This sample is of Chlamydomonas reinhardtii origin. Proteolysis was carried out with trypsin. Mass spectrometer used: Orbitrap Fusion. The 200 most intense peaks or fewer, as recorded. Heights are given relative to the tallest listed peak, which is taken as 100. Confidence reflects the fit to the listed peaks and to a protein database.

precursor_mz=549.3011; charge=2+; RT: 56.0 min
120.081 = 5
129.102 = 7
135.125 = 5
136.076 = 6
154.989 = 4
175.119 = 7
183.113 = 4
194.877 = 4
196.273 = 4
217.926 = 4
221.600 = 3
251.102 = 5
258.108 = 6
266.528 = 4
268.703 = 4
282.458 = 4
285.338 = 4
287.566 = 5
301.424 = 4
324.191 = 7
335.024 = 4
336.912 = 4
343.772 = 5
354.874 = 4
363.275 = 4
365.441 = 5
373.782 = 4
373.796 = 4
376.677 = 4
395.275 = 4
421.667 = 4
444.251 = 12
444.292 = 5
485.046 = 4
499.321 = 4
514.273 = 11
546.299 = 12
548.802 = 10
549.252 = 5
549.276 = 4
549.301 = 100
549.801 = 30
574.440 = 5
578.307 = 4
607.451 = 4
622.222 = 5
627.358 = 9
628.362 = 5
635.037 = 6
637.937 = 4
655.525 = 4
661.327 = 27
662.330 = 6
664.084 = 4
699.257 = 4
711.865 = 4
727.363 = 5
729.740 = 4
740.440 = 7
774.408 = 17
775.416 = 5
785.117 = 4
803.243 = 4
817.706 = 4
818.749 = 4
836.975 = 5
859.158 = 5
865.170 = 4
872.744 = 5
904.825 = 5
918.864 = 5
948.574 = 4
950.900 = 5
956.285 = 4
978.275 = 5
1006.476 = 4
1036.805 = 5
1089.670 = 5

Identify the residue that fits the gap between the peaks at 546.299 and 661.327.
gap=115.028; residue=aspartate (D); residue mass=115.027

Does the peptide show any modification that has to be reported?
Yes; cyclisation to pyroglutamate on the N-terminus.

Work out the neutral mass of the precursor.
M = (m/z − 1.00728) × 2 = 1096.588 Da.

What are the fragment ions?
precursor^2 at 549.301 | precursor^2+i at 549.801 | y5 at 661.327 | y6 at 774.408 | y4 at 546.299 | y7^2 at 444.251 | b3 at 324.191 | y1 at 175.119 | y5+i at 662.330 | y6+i at 775.416 | a2 at 183.113

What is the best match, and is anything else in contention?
{"[Gln->pyro-Glu]-QVLLDENKR": "99%"}